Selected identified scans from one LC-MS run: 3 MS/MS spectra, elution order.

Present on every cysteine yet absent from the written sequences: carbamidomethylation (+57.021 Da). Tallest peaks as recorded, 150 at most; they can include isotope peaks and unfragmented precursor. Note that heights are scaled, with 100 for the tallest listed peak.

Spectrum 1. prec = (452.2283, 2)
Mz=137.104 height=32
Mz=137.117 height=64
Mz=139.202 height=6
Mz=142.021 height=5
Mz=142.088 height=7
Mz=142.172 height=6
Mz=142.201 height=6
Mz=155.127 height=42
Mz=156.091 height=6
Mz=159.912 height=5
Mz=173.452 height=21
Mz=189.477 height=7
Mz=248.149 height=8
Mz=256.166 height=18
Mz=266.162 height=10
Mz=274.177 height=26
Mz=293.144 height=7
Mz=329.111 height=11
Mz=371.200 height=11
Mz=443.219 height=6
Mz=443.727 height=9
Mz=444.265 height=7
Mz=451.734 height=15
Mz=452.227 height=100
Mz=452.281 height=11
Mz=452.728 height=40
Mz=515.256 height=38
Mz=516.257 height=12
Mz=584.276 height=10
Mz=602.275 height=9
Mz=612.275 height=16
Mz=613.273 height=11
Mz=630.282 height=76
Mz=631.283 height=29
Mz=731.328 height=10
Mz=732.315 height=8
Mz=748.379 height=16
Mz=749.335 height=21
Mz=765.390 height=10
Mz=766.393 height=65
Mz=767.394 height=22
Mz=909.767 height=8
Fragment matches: y1 (155.127), y3 (371.200), y5 (515.256), y6 (630.282), y7 (766.393), b2 (274.177), b7 (749.335), y1-18 (137.117), y2-18 (266.162), y6-18 (612.275), y7-18 (748.379), b2-18 (256.166), b6-18 (602.275), b7-18 (731.328), precursor-18^2 (443.219), precursor^2 (452.227), precursor^2 13C (452.728), y5 13C (516.257), y6-18 13C (613.273), y6 13C (631.283), y7 13C (767.394)
Peptide candidates:
  HK(+8)DGSSEK(+8) (prob. 99%)
Molecular formula: C23[13C]12H58N8[15N]4O15
Backbone bonds with an ion: 5 of 7
Protein's organism: Homo sapiens
Precursor neutral mass: 902.442 Da

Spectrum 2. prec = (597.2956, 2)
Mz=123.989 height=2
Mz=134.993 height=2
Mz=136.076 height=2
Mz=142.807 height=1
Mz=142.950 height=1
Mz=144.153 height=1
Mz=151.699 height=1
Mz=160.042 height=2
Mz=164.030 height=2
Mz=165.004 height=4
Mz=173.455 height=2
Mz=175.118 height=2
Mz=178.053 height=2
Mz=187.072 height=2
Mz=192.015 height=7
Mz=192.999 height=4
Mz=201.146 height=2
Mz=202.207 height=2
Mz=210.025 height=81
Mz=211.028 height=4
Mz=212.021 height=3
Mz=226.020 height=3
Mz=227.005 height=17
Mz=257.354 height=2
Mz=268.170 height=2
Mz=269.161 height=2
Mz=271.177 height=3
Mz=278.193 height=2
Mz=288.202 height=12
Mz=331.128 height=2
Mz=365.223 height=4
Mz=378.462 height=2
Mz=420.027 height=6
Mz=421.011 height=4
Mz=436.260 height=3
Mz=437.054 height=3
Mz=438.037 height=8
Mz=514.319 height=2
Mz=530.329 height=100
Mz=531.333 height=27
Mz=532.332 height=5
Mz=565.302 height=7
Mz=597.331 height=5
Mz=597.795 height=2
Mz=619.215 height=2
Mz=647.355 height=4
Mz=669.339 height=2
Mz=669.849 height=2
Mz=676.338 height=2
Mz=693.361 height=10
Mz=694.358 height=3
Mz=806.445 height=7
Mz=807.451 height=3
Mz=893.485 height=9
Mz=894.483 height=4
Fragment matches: y2 (278.193), y3 (365.223), y4 (436.260), y5 (565.302), y6 (693.361), y7 (806.445), y8 (893.485), y6-17 (676.338), y6 13C (694.358), y7 13C (807.451), y8 13C (894.483)
Peptide candidates:
  GGGESLQEASPR(+6) (prob. 90%)
Molecular formula: C41[13C]6H78N16O20
Backbone bonds with an ion: 7 of 11
Protein's organism: Homo sapiens
Precursor neutral mass: 1192.577 Da

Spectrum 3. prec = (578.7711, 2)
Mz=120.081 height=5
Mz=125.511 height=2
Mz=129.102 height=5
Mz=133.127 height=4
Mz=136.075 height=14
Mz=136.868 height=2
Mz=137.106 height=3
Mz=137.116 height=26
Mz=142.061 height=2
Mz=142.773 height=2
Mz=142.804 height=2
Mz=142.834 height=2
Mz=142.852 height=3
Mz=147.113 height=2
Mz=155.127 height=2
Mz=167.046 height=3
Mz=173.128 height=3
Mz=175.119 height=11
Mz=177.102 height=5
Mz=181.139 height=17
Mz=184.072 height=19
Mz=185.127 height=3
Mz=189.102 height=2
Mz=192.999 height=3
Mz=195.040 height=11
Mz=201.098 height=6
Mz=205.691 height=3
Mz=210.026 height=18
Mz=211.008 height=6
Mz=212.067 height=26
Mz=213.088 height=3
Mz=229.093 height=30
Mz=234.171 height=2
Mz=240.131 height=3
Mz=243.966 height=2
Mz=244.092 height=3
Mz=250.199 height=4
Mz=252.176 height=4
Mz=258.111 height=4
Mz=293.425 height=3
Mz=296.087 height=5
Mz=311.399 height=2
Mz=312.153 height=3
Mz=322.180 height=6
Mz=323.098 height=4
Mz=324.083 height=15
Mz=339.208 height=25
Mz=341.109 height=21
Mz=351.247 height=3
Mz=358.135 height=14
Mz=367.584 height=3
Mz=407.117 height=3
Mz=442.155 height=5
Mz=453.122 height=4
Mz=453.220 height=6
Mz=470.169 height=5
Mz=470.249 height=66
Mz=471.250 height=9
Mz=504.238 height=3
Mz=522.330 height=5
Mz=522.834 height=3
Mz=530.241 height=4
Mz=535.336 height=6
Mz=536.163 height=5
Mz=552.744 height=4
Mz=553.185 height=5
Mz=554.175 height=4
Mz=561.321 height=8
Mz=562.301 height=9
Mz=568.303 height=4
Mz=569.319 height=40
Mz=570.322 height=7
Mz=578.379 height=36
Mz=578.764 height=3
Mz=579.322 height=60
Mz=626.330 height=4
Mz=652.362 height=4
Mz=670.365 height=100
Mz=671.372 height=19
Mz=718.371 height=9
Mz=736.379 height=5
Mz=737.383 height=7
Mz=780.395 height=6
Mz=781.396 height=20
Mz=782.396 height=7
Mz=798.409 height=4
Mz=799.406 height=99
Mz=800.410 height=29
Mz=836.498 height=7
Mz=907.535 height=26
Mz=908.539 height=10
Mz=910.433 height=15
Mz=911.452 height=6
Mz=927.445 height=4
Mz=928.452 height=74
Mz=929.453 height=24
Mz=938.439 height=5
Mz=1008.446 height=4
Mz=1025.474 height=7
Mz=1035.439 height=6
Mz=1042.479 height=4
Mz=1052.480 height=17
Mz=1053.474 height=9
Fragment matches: y1 (181.139), y2 (252.176), y3 (339.208), y4 (470.249), y5 (569.319), y6 (670.365), y7 (799.406), y8 (928.452), b2 (229.093), b3 (358.135), y3-17 (322.180), y4-17 (453.220), y6-18 (652.362), y7-18 (781.396), y8-18 (910.433), y9-17 (1025.474), b2-17 (212.067), b3-17 (341.109), a2 (201.098), int(NE) (244.092), y4 13C (471.250), y5 13C (570.322), y6 13C (671.372), y7-18 13C (782.396), y7 13C (800.410), y8 13C (929.453)
Peptide candidates:
  NNEETVMSAR(+6) (prob. 99%)
Molecular formula: C38[13C]6H75N15O19S
Backbone bonds with an ion: 8 of 9
Protein's organism: Homo sapiens
Precursor neutral mass: 1155.528 Da

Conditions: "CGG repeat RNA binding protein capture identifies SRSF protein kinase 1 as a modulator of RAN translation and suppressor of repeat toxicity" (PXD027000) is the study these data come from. Sampled organism(s): Homo sapiens. Triplex SILAC HEK293T, PP7-tagged RNA baits captured with PCP-3xFLAG on M2 FLAG beads; on-bead DTT reduction and trypsin digestion; 50 cm PepMap C18 nano-LC, 180 min gradient; Orbitrap Fusion. Sample details: strain: HEK293T; material: cells; extract: FLAG pull-down of PP7-tagged RNA. The enzyme used for digestion was trypsin. Run on Orbitrap Fusion, fragmented with HCD.